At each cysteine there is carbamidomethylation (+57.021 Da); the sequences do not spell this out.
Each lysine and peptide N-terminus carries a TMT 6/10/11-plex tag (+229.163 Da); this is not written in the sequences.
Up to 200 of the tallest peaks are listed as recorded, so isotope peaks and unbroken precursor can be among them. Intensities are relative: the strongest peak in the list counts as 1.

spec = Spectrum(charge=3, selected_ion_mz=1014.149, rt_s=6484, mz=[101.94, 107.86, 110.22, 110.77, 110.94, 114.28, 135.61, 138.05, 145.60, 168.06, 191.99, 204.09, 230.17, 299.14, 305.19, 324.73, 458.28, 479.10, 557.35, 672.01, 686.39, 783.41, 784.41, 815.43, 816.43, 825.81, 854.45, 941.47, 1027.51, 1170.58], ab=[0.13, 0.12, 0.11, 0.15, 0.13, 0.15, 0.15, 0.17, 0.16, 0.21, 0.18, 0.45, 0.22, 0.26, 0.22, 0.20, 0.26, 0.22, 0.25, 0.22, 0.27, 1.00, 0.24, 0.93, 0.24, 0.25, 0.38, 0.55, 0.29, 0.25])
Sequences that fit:
1. LDVEEPDSANSSFYSTQSAPASQAGPR | fairly high
Modified residues: only the fixed ones; Formula: C126[13C]4H199N34[15N]O49; Bond coverage: 9 of 26; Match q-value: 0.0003; Species: Felis catus; Precursor neutral mass: 3039.425 Da
Peak identities:
230.17 whole tag
458.28 b2
557.35 b3
686.39 b4
783.41 y8
784.41 y8 13C
815.43 b5
816.43 b5 13C
854.45 y9
941.47 y10
1027.51 b7
1170.58 y12

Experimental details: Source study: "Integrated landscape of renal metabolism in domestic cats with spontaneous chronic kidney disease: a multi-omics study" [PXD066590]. The sample derives from Felis catus. Sample details: material: kidney cortex. The protease here was trypsin. Instrument for these spectra: Orbitrap Fusion Lumos.